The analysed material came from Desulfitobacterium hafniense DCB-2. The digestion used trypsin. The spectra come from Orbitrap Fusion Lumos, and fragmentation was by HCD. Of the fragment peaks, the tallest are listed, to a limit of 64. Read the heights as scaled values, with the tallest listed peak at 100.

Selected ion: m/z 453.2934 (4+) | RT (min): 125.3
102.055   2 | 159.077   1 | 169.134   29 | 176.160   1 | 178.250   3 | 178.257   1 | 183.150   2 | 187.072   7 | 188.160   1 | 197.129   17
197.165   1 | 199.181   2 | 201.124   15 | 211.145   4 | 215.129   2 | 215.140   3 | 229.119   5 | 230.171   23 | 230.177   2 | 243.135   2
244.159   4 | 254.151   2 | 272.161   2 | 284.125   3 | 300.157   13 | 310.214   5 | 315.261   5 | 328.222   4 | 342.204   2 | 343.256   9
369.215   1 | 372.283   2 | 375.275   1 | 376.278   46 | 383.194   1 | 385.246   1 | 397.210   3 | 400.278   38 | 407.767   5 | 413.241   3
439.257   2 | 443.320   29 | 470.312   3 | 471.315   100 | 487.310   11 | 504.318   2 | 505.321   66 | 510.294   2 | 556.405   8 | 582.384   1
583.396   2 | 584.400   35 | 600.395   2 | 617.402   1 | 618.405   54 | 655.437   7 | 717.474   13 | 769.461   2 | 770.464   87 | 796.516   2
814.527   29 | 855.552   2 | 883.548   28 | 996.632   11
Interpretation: [TMT6plex]-IGAIADILPVLEK[TMT6plex] [0.99]
Chemical formula: C79[13C]8H150N16[15N]2O22 | Precursor mass error: +3.5 ppm | Matched intensity: 94% | Cleavages seen: 12 of 12 | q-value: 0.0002 | Species: Desulfitobacterium hafniense | Neutral mass: 1809.144 Da | Residues the ladder does not order: none
Matched peaks:
102.055 → imm(E)
159.077 → internal AD-CO
169.134 → internal PV-CO
183.150 → internal LP-CO
187.072 → internal AD
197.129 → internal PV
201.124 → internal DI-CO
211.145 → internal LP
215.140 → internal LE-CO
229.119 → internal DI
230.171 → whole tag
243.135 → internal LE
244.159 → y2-H2O(2+)
300.157 → internal IAD
310.214 → internal LPV
315.261 → a1
342.204 → internal DIL
343.256 → b1
372.283 → a2
376.278 → y1
400.278 → b2
407.767 → y5(2+)
413.241 → internal IADI
439.257 → internal DILP
443.320 → a3
471.315 → b3
487.310 → y2-H2O
505.321 → y2
556.405 → a4
584.400 → b4
600.395 → y3-H2O
618.405 → y3
655.437 → b5
717.474 → y4
770.464 → b6
796.516 → y5-H2O
814.527 → y5
855.552 → a7
883.548 → b7
996.632 → b8